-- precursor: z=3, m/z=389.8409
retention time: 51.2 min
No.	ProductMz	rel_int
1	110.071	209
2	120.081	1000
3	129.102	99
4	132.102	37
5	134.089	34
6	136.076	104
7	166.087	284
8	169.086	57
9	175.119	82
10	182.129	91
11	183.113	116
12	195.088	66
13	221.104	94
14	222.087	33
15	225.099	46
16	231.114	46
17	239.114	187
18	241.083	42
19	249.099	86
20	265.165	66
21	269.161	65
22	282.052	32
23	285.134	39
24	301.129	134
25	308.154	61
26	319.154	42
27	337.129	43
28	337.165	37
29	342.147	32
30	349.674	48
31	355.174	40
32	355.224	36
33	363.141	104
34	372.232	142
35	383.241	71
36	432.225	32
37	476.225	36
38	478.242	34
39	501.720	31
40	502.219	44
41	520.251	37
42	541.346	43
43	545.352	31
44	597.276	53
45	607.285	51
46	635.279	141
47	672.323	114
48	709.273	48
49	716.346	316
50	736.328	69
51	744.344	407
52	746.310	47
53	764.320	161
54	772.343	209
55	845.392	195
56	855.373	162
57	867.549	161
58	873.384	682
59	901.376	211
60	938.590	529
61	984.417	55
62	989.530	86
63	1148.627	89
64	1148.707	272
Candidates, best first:
1. THDRSFEEF - 99%
Mods: none | Chemical formula: C51H70N14O18 | Calculated mass: 1166.4993 Da | Mass error: +1.4 ppm | Explained intensity: 46% | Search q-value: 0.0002 | Protein: Engulfment and cell motility protein 1 (ELMO1, Q92556) | Protein positions: 447-455
Peak labels: 120.081 immonium F; 873.384 b7; 744.344 b6; 716.346 a6; 166.087 y1; 110.071 immonium H; 845.392 a7; 239.114 b2; 855.373 b7-H2O; 221.104 b2-H2O; 984.417 b8-H2O; 597.276 b5; 520.251 internal-RSFE; 501.720 b8++

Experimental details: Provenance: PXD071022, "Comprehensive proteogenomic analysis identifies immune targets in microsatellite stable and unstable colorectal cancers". Organism: Homo sapiens. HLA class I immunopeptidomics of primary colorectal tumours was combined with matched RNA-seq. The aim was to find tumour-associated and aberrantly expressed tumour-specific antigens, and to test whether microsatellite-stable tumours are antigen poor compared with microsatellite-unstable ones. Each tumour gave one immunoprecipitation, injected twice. The sample: material: primary tumor tissue (colon); clinical group: colorectal adenocarcinoma; extract: HLA class I peptides (W6/32 immunoprecipitation). Protease: none. Measured on Orbitrap Ascend.